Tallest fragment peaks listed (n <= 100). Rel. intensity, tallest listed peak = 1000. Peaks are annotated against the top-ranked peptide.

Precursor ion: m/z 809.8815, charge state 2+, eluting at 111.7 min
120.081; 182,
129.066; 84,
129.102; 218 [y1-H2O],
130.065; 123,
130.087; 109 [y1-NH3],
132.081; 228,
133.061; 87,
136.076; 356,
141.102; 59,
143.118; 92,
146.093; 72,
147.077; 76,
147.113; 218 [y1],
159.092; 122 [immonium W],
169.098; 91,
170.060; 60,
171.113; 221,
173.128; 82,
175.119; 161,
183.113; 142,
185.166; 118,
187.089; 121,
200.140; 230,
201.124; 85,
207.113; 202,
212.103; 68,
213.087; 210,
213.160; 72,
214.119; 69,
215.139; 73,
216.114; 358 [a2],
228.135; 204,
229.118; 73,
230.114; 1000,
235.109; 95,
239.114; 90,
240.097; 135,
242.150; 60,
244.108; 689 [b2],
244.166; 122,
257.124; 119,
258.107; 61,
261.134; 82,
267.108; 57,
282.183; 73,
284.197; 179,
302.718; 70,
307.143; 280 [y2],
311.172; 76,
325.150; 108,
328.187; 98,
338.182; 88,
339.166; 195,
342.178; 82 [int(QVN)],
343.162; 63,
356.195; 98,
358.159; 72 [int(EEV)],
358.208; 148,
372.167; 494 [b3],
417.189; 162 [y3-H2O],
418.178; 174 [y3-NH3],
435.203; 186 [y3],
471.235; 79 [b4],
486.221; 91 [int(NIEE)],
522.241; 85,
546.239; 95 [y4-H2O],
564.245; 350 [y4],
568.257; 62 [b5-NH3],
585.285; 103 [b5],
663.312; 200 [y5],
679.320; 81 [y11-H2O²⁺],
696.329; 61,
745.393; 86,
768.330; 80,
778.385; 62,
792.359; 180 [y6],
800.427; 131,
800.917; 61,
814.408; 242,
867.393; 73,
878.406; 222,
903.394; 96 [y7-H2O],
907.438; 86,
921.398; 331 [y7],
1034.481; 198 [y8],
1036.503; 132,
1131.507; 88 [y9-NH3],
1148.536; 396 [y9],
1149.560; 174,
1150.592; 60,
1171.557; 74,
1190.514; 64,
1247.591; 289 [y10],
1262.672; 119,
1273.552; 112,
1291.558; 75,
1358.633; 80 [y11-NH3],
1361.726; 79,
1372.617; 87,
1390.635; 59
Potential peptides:
#1 GWQVNIEEVEQC(cam)K - 0.99
Modifications: carbamidomethylation on C12 | Molecular formula: C69H107N19O24S | Calculated monoisotopic mass: 1617.7457 Da | Mass error: +1.7 ppm | From protein: Endoplasmic reticulum-Golgi intermediate compartment protein 3 (ergi-3, Q93878) | Location: 170-182 | Taxon: Caenorhabditis elegans | Precursor neutral mass: 1617.748 Da

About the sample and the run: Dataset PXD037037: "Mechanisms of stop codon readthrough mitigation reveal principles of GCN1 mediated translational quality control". The study covers Caenorhabditis elegans and Homo sapiens. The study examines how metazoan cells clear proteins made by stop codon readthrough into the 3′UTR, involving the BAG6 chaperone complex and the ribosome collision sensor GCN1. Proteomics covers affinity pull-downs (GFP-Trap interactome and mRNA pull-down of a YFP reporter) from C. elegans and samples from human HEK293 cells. Proteins were subjected to digestion with trypsin. The measurements used Q Exactive HF as the mass spectrometer and HCD for fragmentation.